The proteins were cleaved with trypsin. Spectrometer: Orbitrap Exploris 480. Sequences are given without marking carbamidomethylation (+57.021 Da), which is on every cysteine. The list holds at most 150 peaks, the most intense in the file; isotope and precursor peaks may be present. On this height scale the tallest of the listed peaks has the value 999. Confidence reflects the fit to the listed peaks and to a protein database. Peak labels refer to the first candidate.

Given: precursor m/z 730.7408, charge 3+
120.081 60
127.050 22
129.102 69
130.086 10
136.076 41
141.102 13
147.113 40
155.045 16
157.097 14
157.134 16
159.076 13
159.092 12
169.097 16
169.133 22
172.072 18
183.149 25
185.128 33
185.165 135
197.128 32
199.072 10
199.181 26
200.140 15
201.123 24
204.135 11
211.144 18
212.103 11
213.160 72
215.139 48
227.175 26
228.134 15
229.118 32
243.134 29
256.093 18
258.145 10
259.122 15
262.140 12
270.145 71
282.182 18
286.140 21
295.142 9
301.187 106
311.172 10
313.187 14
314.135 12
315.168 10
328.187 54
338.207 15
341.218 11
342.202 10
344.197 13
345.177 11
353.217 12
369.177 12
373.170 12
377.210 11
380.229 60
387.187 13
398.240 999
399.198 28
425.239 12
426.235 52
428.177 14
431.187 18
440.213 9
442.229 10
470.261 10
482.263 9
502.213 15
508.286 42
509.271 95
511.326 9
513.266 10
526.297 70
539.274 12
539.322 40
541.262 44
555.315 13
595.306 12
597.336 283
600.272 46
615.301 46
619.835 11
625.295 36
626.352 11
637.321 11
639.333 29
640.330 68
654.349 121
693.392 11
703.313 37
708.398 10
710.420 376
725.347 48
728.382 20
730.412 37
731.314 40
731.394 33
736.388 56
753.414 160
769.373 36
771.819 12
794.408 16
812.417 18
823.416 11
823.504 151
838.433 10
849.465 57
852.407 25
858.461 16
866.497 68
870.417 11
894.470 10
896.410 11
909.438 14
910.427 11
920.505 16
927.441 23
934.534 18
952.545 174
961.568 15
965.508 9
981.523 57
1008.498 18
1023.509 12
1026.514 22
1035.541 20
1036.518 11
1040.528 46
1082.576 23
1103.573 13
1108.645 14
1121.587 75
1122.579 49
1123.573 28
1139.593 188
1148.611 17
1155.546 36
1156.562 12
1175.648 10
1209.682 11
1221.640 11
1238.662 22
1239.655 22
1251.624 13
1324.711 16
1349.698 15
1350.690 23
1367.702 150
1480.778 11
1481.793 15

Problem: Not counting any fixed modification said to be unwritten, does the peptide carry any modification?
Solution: No, none to report.

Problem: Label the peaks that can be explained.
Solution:
* 147.11 = y1 +K
* 204.14 = y2 +G
* 301.19 = y3 +P
* 398.24 = y4 +P
* 597.34 = y6 +AQ
* 710.42 = y7 +I
* 823.50 = y8 +I
* 952.55 = y9 +E
* 1108.65 = y11 +GV
* 1209.68 = y12 +T
* 1324.71 = y13 +D
* 213.16 = b2 +LV
* 328.19 = b3 +D
* 425.24 = b4 +P
* 640.33 = b6 +TN
* 753.41 = b7 +L
* 866.50 = b8 +L
* 981.52 = b9 +D
* 1082.58 = b10 +T
* 1139.59 = b11 +G
* 1238.66 = b12 +V
* 1367.70 = b13 +E
* 1480.78 = b14 +I
* 129.10 = y1-H2O
* 130.09 = y1-NH3
* 380.23 = y4-H2O
* 509.27 = y5-NH3
* 693.39 = y7-NH3
* 934.53 = y9-H2O
* 654.35 = y13-NH3^2
* 736.39 = b7-NH3
* 849.47 = b8-NH3
* 1121.59 = b11-H2O
* 1221.64 = b12-NH3
* 1349.70 = b13-H2O
* 1350.69 = b13-NH3
* 185.17 = a2
* 157.10 = GV internal
* 157.13 = IA-CO internal
* 159.08 = TG internal
* 185.13 = IA internal
* 199.18 = LL-CO internal
* 200.14 = NL-CO internal
* 201.12 = LD-CO internal
* 215.14 = EI-CO internal
* 227.18 = LL internal
* 228.13 = NL internal
* 229.12 = LD internal
* 243.13 = EI internal
* 258.15 = TGV internal
* 286.14 = GVE internal
* 313.19 = IAQ internal
* 314.14 = DPT internal
* 341.22 = NLL internal
* 342.20 = LLD internal
* 373.17 = DTGV internal
* 387.19 = LDTG internal
* 426.24 = PTNL internal
* 428.18 = DPTN internal
* 539.32 = PTNLL internal
* 1239.66 = b12 13C
* 1481.79 = b14 13C

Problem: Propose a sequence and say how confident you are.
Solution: LVDPTNLLDTGVEIIAQPPGK, secure

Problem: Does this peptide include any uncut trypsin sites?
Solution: No site was missed.

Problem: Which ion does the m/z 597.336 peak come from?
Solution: For m/z 597.336, the assignment is y6: the last 6 residues (AQPPGK), charge 1+.